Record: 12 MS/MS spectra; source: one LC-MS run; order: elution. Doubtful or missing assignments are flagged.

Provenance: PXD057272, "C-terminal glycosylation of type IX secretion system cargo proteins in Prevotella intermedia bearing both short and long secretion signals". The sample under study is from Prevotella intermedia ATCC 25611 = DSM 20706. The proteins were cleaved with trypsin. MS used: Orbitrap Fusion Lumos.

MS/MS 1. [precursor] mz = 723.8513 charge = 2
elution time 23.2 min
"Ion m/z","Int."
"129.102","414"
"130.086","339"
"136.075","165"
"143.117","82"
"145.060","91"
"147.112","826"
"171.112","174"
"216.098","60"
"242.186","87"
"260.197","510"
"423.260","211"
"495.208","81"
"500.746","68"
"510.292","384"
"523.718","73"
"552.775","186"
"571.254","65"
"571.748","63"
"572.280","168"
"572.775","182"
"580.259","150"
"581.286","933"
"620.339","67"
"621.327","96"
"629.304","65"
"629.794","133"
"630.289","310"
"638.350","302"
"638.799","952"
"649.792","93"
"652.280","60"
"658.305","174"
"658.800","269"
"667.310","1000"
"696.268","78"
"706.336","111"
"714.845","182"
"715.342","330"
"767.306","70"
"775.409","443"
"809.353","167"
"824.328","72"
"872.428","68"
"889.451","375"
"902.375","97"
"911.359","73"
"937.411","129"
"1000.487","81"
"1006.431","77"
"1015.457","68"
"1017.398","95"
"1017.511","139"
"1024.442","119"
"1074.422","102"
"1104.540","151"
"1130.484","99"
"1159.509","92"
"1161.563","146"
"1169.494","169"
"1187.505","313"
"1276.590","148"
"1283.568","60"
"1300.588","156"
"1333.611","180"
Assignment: LGN(deam)GSQNHQSYLK, 0.99
PTMs: deamidation on N3; Chemical formula: C61H95N19O22; Calculated mass: 1445.6899 Da; Cleavages seen: 12 of 12; Order taken from the database: none
Peak identities:
mz,ion
147.112,y1
260.197,y2
423.260,y3
510.292,y4
638.350,y5
775.409,y6
889.451,y7
1017.511,y8
1104.540,y9
552.775,y9++
1161.563,y10
581.286,y10++
1276.590,y11
638.799,y11++
1333.611,y12
667.310,y12++
171.112,b2
809.353,b8
937.411,b9
1024.442,b10
1187.505,b11
1300.588,b12
129.102,y1-H2O
130.086,y1-NH3
242.186,y2-H2O
620.339,y5-H2O
621.327,y5-NH3
872.428,y7-NH3
1000.487,y8-NH3
500.746,y8-NH3++
572.280,y10-H2O++
572.775,y10-NH3++
629.794,y11-H2O++
630.289,y11-NH3++
658.305,y12-H2O++
658.800,y12-NH3++
1006.431,b10-H2O
1169.494,b11-H2O
1283.568,b12-NH3
143.117,a2
1159.509,a11
714.845,precursor-H2O++
715.342,precursor-NH3++
145.060,internal-GS
216.098,internal-SQ
136.075,imm(Y)

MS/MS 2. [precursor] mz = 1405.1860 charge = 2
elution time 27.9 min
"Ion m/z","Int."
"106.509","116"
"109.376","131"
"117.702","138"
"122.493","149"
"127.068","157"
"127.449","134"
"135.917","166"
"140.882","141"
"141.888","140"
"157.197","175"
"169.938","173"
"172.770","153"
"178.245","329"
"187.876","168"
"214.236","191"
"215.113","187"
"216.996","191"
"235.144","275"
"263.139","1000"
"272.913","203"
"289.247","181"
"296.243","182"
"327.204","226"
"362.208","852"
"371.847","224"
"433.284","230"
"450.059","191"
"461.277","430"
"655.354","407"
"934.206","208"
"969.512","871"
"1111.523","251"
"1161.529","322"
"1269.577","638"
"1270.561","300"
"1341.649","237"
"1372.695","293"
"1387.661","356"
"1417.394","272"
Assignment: YVVVQPGVVEGM(ox)KHPDTGEDLNGSHK via the M+1 peak, 0.40; or YVVVQP(ox)GVVEGMKHPDTGEDLNGSHK via the M+1 peak, 0.20
The fragments leave the site open.
Peak identities (best match):
mz,ion
655.354,y6
1269.577,y12
263.139,b2
362.208,b3
461.277,b4
235.144,a2
433.284,a4
1372.695,precursor-CH4SO++
327.204,internal-VVQ

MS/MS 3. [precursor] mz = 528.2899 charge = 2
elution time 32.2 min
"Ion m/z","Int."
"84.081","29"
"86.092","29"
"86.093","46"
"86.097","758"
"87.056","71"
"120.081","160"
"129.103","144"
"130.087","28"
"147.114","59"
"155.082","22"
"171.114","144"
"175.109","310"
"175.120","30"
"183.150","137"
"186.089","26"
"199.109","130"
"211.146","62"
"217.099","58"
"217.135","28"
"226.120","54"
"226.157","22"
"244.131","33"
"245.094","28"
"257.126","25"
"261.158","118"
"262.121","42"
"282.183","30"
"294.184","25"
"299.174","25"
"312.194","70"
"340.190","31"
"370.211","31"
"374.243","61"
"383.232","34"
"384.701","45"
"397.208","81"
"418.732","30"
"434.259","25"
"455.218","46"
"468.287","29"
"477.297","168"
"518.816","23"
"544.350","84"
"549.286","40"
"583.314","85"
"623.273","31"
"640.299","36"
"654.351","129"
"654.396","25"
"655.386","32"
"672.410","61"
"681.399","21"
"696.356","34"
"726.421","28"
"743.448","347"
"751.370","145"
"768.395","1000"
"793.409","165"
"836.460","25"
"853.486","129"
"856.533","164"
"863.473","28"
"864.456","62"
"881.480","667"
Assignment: KPELDANIVG, 0.99
PTMs: none; Chemical formula: C46H78N12O16; Calculated mass: 1054.5659 Da; Cleavages seen: 6 of 9; Specificity: one end was not made by the enzyme; Order taken from the database: K1-P2, E3-L4, V9-G10
Peak identities:
mz,ion
175.109,y2
226.157,b2
468.287,b4
583.314,b5
654.351,b6
768.395,b7
384.701,b7++
881.480,b8
751.370,b7-NH3
863.473,b8-H2O
864.456,b8-NH3
853.486,a8
186.089,internal-AN
299.174,internal-ANI
340.190,internal-PEL
455.218,internal-PELD
640.299,internal-PELDAN
84.081,imm(K-NH3)
86.097,imm(L/I)
87.056,imm(N)

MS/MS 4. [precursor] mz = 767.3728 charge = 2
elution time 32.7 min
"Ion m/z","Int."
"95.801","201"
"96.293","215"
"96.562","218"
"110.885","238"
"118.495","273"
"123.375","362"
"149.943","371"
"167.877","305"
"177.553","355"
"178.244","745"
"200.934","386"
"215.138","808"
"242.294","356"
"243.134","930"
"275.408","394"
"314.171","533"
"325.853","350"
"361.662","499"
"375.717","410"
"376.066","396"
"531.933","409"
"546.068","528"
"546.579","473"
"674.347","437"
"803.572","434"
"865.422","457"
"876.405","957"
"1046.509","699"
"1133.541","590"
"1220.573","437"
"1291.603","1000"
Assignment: IEASSGLSDE(me)EINR, 0.20; or IEASSGLSDEE(me)INR, 0.20
The fragments leave the site open.
Peak identities (best match):
mz,ion
674.347,y5
876.405,y7
1046.509,y9
1133.541,y10
1220.573,y11
1291.603,y12
243.134,b2
314.171,b3
215.138,a2

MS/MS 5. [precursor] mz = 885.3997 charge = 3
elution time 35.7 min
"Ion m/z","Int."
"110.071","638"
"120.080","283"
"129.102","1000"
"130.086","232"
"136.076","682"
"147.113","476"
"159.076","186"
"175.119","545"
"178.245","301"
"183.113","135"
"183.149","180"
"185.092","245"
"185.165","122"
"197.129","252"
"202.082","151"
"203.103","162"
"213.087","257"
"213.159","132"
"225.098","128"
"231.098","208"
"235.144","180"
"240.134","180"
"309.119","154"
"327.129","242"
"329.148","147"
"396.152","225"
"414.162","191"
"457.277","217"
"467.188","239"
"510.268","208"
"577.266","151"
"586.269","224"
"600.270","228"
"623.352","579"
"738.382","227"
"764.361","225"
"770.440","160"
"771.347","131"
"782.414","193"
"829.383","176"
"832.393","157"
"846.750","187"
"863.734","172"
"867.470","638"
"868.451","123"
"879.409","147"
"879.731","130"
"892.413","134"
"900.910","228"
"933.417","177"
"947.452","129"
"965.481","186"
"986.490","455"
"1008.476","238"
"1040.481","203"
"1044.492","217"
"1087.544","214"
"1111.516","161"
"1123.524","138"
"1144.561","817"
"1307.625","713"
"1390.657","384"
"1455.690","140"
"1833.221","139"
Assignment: ETNSAASKN(deam)SAHM(ox)YGTTFDISFTR via the M+1 peak, 0.90
PTMs: deamidation on N9 and oxidation on M13; Chemical formula: C112H169N31O42S; Calculated mass: 2652.1762 Da; Cleavages seen: 12 of 23; Order taken from the database: E1-T2, N3-S4, S7-H12, T17-F18, S21-T23
Peak identities:
mz,ion
175.119,y1
510.268,y4
623.352,y5
738.382,y6
986.490,y8
1087.544,y9
1144.561,y10
1307.625,y11
1040.481,y18++
1111.516,y20++
231.098,b2
600.270,b12++
1390.657,y12-CH4SO
1008.476,y18-CH4SO++
213.087,b2-H2O
327.129,b3-H2O
414.162,b4-H2O
203.103,a2
863.734,precursor-CH4SO+++
159.076,internal-SA
202.082,internal-NS
110.071,imm(H)
120.080,imm(F)
136.076,imm(Y)

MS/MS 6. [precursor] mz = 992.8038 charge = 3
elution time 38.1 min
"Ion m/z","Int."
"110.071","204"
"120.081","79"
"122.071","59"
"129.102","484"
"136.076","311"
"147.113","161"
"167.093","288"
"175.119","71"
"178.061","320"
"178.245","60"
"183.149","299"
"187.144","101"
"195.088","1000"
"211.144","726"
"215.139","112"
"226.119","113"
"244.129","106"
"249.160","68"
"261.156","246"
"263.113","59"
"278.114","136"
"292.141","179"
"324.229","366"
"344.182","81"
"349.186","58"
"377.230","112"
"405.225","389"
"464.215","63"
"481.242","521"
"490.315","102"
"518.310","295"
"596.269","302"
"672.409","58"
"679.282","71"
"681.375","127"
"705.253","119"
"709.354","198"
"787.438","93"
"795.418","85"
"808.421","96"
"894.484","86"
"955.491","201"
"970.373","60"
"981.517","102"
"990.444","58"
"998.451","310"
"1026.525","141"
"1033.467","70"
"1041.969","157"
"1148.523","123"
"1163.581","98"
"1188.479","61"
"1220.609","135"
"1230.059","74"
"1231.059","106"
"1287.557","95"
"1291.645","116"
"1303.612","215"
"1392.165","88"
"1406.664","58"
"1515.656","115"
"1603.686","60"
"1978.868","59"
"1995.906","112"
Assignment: GHPLIYGGVSP(ox)GSM(ox)GQDAGHAFVIDGYNK, 0.70
Peak identities:
mz,ion
147.113,y1
261.156,y2
481.242,y4
596.269,y5
709.354,y6
808.421,y7
955.491,y8
1026.525,y9
1163.581,y10
1220.609,y11
1291.645,y12
1406.664,y13
1995.906,y19
998.451,y19++
1041.969,y20++
1148.523,y23++
1230.059,y24++
195.088,b2
292.141,b3
405.225,b4
518.310,b5
681.375,b6
795.418,b8
894.484,b9
981.517,b10
129.102,y1-H2O
244.129,y2-NH3
464.215,y4-NH3
1978.868,y19-NH3
167.093,a2
377.230,a4
490.315,a5
183.149,internal-PL-CO
211.144,internal-PL
278.114,internal-YN
324.229,internal-PLI
110.071,imm(H)
120.081,imm(F)
136.076,imm(Y)

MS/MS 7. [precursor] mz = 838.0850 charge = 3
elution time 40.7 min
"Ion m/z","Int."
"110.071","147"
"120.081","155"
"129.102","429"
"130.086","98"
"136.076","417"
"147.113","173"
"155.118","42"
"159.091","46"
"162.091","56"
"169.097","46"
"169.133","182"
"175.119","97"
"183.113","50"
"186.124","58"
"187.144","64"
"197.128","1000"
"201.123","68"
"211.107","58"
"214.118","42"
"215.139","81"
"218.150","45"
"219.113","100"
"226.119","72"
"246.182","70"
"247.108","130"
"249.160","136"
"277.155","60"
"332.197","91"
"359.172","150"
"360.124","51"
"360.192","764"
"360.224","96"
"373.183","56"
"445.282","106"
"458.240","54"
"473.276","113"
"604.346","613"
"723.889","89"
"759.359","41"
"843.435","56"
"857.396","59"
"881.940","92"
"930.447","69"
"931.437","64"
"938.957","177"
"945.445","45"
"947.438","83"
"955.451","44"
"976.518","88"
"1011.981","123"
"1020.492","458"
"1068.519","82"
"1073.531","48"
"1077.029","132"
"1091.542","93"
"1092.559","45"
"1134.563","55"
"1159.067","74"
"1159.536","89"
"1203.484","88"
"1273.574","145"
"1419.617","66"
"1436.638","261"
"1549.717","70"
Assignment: (+26)-LGYIYNSNDNLKDRTDPFNVK, 0.85
PTMs: an acetaldehyde adduct on the N-terminus; Calculated mass: 2511.2394 Da; Cleavages seen: 12 of 20; Order taken from the database: L1-G2, S7-D9, N10-K12, R14-D16, P17-F18
Peak identities:
mz,ion
147.113,y1
246.182,y2
360.224,y3
604.346,y5
976.518,y8
1091.542,y9
723.889,y12++
881.940,y15++
938.957,y16++
1020.492,y17++
197.128,b2
360.192,b3
473.276,b4
129.102,y1-H2O
130.086,y1-NH3
1073.531,y9-H2O
930.447,y16-NH3++
1011.981,y17-NH3++
169.133,a2
332.197,a3
445.282,a4
186.124,internal-NV-CO
214.118,internal-NV
249.160,internal-YI-CO
277.155,internal-YI
359.172,internal-PFN
373.183,internal-DRT
458.240,internal-PFNV
120.081,imm(F)
136.076,imm(Y)

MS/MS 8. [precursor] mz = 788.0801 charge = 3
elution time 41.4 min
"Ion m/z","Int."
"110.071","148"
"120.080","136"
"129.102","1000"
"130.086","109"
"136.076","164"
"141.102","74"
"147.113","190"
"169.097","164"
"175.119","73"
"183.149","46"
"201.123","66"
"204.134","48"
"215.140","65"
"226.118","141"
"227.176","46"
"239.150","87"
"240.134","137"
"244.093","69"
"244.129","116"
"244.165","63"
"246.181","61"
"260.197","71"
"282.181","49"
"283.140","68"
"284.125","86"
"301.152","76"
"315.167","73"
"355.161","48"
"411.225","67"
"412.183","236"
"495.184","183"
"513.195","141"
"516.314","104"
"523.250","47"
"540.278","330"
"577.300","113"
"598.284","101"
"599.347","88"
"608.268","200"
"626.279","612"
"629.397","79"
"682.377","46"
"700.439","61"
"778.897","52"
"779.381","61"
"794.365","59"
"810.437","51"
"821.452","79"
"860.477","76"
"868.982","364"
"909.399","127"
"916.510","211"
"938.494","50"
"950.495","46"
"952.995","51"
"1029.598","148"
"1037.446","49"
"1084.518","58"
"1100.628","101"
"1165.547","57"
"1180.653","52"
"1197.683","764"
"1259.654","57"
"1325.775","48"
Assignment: DN(-nh3)GDKIPADQKPAIESALQQLK, 0.70
Peak identities:
mz,ion
147.113,y1
260.197,y2
516.314,y4
629.397,y5
700.439,y6
916.510,y8
1029.598,y9
1100.628,y10
1197.683,y11
599.347,y11++
1325.775,y12
868.982,y16++
513.195,b5
626.279,b6
794.365,b8
909.399,b9
1037.446,b10
1165.547,b11
129.102,y1-H2O
130.086,y1-NH3
1180.653,y11-NH3
860.477,y16-NH3++
495.184,b5-H2O
608.268,b6-H2O
779.381,b15-H2O++
598.284,a6
141.102,internal-PA-CO
169.097,internal-PA
244.093,internal-DQ
244.129,internal-DK
282.181,internal-IPA
284.125,internal-PAD
301.152,internal-GDK
411.225,internal-PAIE
412.183,internal-PADQ
540.278,internal-PADQK

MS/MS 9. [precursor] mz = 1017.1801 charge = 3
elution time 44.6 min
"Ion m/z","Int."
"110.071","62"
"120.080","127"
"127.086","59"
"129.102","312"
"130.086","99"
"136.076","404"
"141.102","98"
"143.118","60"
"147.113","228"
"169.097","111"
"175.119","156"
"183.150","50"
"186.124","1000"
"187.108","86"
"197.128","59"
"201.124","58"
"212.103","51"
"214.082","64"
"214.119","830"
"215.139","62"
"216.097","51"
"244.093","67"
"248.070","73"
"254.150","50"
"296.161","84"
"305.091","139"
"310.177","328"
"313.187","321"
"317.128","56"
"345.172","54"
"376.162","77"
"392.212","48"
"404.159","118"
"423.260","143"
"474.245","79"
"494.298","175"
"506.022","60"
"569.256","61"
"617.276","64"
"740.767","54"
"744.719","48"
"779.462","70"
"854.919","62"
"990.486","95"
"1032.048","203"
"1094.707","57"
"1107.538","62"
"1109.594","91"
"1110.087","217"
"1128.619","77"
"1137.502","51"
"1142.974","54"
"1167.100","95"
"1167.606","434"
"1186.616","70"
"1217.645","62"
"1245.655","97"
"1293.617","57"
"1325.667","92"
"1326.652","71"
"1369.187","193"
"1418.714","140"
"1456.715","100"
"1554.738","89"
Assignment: NVVSC(cam)GVNGVTTELN(deam)RPINEDATIALYK via the M+1 peak, 0.35; or NVVSC(cam)GVNGVTTELNRPIN(deam)EDATIALYK via the M+1 peak, 0.35; or NVVSC(cam)GVN(deam)GVTTELNRPINEDATIALYK via the M+1 peak, 0.15
Peak identities (best match):
mz,ion
147.113,y1
310.177,y2
423.260,y3
494.298,y4
779.462,y7
1032.048,y18++
1110.087,y20++
1167.100,y21++
214.119,b2
313.187,b3
617.276,b6
129.102,y1-H2O
130.086,y1-NH3
296.161,b3-NH3
186.124,a2
169.097,internal-VS-H2O
187.108,internal-VS
197.128,internal-TI-H2O
201.124,internal-VT
215.139,internal-TI
216.097,internal-NE-CO
244.093,internal-NE
248.070,internal-SC(cam)
305.091,internal-SC(cam)G
317.128,internal-C(cam)GV
404.159,internal-VSC(cam)G
569.256,internal-PINED
136.076,imm(Y)
1167.606,y21++ isotope

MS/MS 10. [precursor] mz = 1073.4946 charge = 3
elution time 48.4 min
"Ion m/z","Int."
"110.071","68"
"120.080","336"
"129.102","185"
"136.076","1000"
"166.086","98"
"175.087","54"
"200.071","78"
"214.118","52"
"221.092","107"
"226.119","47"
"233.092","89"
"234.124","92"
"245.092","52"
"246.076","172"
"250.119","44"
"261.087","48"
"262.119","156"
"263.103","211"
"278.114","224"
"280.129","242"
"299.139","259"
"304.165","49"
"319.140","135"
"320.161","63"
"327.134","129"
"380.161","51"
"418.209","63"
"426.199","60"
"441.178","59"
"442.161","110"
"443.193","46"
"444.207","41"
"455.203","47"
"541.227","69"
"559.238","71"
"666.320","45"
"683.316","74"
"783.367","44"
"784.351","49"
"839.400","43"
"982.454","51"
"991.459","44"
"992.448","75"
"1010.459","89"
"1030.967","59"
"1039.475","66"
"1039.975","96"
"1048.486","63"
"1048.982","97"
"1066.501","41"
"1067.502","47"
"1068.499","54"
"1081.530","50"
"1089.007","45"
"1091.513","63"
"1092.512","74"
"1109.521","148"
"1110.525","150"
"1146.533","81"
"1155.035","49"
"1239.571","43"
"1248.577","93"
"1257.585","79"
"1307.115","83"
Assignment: none found

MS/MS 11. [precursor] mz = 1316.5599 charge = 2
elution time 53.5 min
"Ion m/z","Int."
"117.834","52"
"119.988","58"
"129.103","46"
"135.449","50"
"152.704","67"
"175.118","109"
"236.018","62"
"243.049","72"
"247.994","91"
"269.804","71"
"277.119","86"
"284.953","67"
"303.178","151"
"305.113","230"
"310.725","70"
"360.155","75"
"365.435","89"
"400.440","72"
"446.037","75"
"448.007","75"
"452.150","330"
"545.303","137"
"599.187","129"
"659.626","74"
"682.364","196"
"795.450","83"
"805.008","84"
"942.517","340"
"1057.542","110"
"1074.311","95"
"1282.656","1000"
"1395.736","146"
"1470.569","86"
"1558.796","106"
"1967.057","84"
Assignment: (ac)-DYMM(ox)MDNDYLPQDFLHLEQR, 0.85
PTMs: acetylation on the N-terminus and oxidation on M4; Chemical formula: C114H166N28O38S3; Calculated mass: 2631.1080 Da; Cleavages seen: 12 of 19; Order taken from the database: D1-M3, M5-D8, P11-Q12, L17-E18
Peak identities:
mz,ion
175.118,y1
303.178,y2
545.303,y4
682.364,y5
795.450,y6
942.517,y7
1057.542,y8
1282.656,y10
1395.736,y11
1558.796,y12
452.150,b3
599.187,b4
1074.311,b8

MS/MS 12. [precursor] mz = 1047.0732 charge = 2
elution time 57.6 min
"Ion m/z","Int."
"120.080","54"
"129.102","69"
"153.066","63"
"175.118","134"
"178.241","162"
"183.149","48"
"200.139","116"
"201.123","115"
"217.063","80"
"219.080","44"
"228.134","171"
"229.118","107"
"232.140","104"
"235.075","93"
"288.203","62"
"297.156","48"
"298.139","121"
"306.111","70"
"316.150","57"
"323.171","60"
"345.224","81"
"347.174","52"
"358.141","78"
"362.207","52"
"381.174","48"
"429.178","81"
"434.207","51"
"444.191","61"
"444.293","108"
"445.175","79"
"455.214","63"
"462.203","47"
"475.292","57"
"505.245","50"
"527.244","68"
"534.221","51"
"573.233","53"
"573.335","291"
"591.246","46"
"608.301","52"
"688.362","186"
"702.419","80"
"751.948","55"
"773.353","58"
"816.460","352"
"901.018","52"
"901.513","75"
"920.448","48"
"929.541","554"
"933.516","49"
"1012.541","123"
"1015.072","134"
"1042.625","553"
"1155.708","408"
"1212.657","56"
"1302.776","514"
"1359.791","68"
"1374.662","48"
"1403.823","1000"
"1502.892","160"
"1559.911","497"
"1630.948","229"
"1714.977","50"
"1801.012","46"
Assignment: N(deam)LSM(ox)AGVTFIIIKDEVLGR, 0.80; or NLSM(ox)AGVTFIIIKDEVLGR via the M+1 peak, 0.05
Deamidation and a 13C precursor both add about 1 Da.
Peak identities (best match):
mz,ion
175.118,y1
232.140,y2
345.224,y3
444.293,y4
573.335,y5
688.362,y6
816.460,y7
929.541,y8
1042.625,y9
1155.708,y10
1302.776,y11
1403.823,y12
702.419,y12++
1502.892,y13
751.948,y13++
1559.911,y14
1630.948,y15
229.118,b2
316.150,b3
534.221,b5
591.246,b6
1801.012,y17-CH4SO
298.139,b3-H2O
445.175,b4-H2O
527.244,b6-CH4SO
573.233,b6-H2O
773.353,b8-H2O
201.123,a2
1015.072,precursor-CH4SO++
217.063,internal-SM(ox)-H2O
219.080,internal-M(ox)A
228.134,internal-AGV
235.075,internal-SM(ox)
306.111,internal-SM(ox)A
362.207,internal-TFI
475.292,internal-TFII
120.080,imm(F)